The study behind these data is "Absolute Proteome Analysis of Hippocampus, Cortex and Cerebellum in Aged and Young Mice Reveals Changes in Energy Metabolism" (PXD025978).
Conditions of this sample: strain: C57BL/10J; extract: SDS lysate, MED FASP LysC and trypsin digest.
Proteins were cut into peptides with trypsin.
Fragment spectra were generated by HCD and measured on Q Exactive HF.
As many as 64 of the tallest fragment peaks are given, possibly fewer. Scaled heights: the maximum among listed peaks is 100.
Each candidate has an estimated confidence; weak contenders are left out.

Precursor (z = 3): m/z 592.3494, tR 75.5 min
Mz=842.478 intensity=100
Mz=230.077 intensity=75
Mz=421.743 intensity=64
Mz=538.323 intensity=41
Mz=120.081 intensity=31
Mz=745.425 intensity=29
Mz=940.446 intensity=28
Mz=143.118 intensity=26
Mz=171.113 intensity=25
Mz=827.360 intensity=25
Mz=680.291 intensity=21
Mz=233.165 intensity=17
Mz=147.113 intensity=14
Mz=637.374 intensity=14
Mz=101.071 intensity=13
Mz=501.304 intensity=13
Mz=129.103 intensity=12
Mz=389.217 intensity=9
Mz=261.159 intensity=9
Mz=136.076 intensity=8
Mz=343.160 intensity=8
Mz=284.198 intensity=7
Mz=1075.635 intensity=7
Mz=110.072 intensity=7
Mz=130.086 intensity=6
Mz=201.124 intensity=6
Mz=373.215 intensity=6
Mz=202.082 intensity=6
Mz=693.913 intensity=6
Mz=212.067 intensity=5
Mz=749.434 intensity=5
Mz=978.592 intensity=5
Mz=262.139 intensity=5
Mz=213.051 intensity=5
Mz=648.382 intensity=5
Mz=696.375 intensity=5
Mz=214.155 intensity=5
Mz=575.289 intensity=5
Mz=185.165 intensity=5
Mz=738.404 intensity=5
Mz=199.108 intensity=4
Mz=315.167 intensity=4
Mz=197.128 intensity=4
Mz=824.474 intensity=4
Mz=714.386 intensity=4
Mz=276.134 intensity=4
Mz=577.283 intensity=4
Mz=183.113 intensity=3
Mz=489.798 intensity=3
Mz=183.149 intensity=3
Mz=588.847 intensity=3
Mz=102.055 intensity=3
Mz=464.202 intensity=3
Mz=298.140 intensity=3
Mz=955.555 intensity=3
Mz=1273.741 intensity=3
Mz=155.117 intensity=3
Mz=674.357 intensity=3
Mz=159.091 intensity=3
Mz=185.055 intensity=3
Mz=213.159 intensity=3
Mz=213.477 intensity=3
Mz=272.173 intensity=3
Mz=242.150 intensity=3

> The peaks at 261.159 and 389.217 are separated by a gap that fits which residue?
Subtraction gives 128.058, which matches the residue mass of glutamine (Q) (128.059).

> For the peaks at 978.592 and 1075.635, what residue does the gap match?
The step is 97.043; proline (P) has residue mass 97.053 and matches it.

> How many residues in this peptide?
Residue count: 15.

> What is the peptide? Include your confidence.
1) LFQLPTPPLSRHQLK (prob. 0.99)

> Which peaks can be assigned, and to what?
ion	m/z
y1	147.11
y8	978.59
y8 2+	489.80
y9	1075.64
y9 2+	538.32
y10 2+	588.85
y11	1273.74
y11 2+	637.37
y12 2+	693.91
b2	261.16
b3	389.22
y1-H2O	129.10
y1-NH3	130.09
b13-H2O 2+	749.43
a2	233.17
imm. Q	101.07
imm. H	110.07
imm. F	120.08
Probable second peptide in the scan: DNLPPFPASVK, charge 2, m/z 592.82; its peaks: b2 230.08, b3 343.16, y5 501.30, y7 745.43, y8 842.48